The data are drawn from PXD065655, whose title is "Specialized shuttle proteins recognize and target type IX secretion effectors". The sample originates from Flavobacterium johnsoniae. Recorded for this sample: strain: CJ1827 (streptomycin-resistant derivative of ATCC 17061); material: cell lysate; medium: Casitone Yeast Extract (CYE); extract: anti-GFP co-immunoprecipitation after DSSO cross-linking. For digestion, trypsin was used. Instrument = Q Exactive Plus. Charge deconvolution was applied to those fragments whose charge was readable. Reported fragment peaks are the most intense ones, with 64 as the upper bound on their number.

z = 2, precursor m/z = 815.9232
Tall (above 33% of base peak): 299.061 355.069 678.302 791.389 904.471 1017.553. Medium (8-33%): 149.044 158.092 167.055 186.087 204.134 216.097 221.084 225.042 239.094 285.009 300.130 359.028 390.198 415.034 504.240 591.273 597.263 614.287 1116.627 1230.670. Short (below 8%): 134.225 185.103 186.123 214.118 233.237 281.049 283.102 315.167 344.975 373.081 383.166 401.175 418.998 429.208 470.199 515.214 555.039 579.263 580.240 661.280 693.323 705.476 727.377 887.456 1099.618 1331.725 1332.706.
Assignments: 1017.553 y9, 904.471 y8, 678.302 y6, 791.389 y7, 186.087 b2, 591.273 y5, 1230.670 y11, 597.263 b6-NH3, 1116.627 y10, 614.287 b6, 158.092 a2, 216.097 internal NT, 204.134 y1, 300.130 b3, 390.198 y3, 504.240 y4, 401.175 b4, 429.208 internal NTNV, 727.377 b7, 383.166 b4-H2O, 1331.725 y12, 283.102 b3-NH3, 315.167 y2-H2O, 661.280 y6-NH3, 186.123 y1-H2O, 887.456 y8-NH3, 515.214 b5, 214.118 internal NV
Best match: NANTNVIILSSNGEK[+57.0215], 0.70; NANTNVIILSSNGE[+57.0215]K, 0.05
These differ only in where the modification sits.